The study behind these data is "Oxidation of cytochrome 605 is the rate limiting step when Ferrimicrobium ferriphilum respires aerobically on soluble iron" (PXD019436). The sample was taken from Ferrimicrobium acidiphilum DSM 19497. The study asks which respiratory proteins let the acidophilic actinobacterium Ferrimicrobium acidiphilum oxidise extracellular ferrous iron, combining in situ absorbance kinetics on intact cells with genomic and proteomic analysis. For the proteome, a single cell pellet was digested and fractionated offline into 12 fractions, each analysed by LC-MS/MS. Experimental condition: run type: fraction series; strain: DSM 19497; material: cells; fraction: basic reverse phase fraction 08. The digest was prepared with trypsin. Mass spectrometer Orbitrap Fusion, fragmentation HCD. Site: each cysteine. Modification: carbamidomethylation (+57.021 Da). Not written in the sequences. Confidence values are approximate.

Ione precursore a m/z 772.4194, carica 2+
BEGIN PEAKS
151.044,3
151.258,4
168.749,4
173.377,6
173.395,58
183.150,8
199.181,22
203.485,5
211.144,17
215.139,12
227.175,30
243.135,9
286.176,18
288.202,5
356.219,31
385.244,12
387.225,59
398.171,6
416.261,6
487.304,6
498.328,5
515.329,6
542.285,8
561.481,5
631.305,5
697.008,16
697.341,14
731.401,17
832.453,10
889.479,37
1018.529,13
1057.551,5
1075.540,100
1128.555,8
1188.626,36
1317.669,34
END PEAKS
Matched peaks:
y2 288.202
y3 416.261
y4 515.329
y6 731.401
y7 832.453
y8 889.479
y9 1018.529
y10 1075.540
y11 1188.626
y12 1317.669
b2 227.175
b3 356.219
a2 199.181
int LE-CO 215.139
int LE 243.135
Proposed peptide: ILEIGEGTSEVQRL, firm, 99%
Molecular formula: C66H114N18O24 | Intensity explained: 57% | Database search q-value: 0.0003 | Observed mass: 1542.824 Da | Specificity: one end was not made by the enzyme | Residues the ladder does not order: S9-E10, R13-L14